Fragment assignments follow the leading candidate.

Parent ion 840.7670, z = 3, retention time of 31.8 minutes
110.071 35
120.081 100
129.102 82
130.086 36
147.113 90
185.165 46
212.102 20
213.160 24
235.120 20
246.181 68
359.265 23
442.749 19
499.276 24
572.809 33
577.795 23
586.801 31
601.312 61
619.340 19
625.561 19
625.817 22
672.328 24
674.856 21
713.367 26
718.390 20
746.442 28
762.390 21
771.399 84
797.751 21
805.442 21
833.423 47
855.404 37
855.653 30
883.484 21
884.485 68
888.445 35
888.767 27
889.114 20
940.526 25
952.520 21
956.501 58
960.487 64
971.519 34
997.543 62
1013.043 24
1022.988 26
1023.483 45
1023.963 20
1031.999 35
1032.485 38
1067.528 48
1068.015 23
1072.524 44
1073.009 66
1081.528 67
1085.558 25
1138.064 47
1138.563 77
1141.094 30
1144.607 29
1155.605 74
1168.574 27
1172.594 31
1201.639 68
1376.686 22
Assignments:
- imm. H, 110.07
- imm. F, 120.08
- y1-H2O, 129.10
- y1-NH3, 130.09
- y1, 147.11
- VL-CO internal, 185.17
- VL internal, 213.16
- y2, 246.18
- y3, 359.27
- b8²⁺, 442.75
- y10²⁺, 499.28
- y11²⁺, 572.81
- b11-H2O²⁺, 577.80
- b11²⁺, 586.80
- b6, 672.33
- y13²⁺, 674.86
- y7, 746.44
- b14²⁺, 762.39
- b7, 771.40
- y23³⁺, 797.75
- b8, 884.49
- y9, 940.53
- b9, 971.52
- y10, 997.54
- b20-H2O²⁺, 1022.99
- b20-NH3²⁺, 1023.48
- b21-H2O²⁺, 1072.52
- b21-NH3²⁺, 1073.01
- b21²⁺, 1081.53
- b10, 1085.56
- b22²⁺, 1138.06
- b22²⁺+i, 1138.56
- y11, 1144.61
- b11, 1172.59
- y12, 1201.64
- b13, 1376.69
Possible sequences:
1. ETRVDAVLSNSFGFGGHNSSVIVK (0.99)
Calculated monoisotopic mass: 2519.2769 Da
Precursor error: +0.9 ppm
Explained intensity: 63%
Cleavages seen: 15 of 23
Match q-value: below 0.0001
Protein's organism: Akkermansia muciniphila
Observed mass: 2519.279 Da

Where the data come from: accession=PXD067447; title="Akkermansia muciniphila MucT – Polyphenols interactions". The sample was obtained from Akkermansia muciniphila ATCC BAA-835. Recorded for this sample: strain: MucT (ATCC BAA-835); material: cells; medium: basal medium; treatment: vehicle control; time: 12 h. Protein digestion was performed with trypsin. For these measurements the instrument was Orbitrap Exploris 480 and fragmentation was done by HCD.